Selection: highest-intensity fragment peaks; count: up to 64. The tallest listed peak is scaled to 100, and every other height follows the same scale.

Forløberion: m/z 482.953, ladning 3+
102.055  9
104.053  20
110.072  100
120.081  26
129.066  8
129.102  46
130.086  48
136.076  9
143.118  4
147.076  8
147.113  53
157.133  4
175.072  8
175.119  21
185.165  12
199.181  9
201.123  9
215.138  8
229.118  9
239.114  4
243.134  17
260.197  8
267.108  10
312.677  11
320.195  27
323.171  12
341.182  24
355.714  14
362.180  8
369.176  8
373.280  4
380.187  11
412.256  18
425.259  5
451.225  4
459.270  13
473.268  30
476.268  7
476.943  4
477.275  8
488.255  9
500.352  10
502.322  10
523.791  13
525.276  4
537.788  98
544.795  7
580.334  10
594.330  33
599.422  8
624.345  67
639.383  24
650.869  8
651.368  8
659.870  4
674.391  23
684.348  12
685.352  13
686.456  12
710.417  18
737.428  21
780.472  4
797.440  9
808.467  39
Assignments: 147.11 y1 | 260.20 y2 | 373.28 y3 | 502.32 y4 | 639.38 y5 | 320.20 y5++ | 710.42 y6 | 355.71 y6++ | 412.26 y7++ | 674.39 y12++ | 624.35 b6 | 312.68 b6++ | 737.43 b7 | 808.47 b8 | 473.27 b9++ | 537.79 b10++ | 594.33 b11++ | 650.87 b12++ | 130.09 y1-NH3 | 129.10 a2 | 780.47 a8 | 476.94 precursor-H2O+++ | 477.28 precursor-NH3+++ | 201.12 internal DL-CO | 215.14 internal EL-CO | 229.12 internal DL | 239.11 internal HE-CO | 243.13 internal EL | 267.11 internal HE | 102.06 immonium E | 110.07 immonium H | 651.37 b12++ isotope
Call: VGRPVDLAHELLK (confidence 0.99)
Mods: none; Share of listed intensity explained: 71%; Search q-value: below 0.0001; Source protein: Peptidoglycan-binding domain 1 protein (Pden_1240, A1B1F1); Protein positions: 449-461; Measured neutral mass: 1445.837 Da

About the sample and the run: The material is from Paracoccus denitrificans SD1. The sample: material: cells. Protein digestion was performed with trypsin. Fragment spectra were generated by HCD and measured on Orbitrap Exploris 480.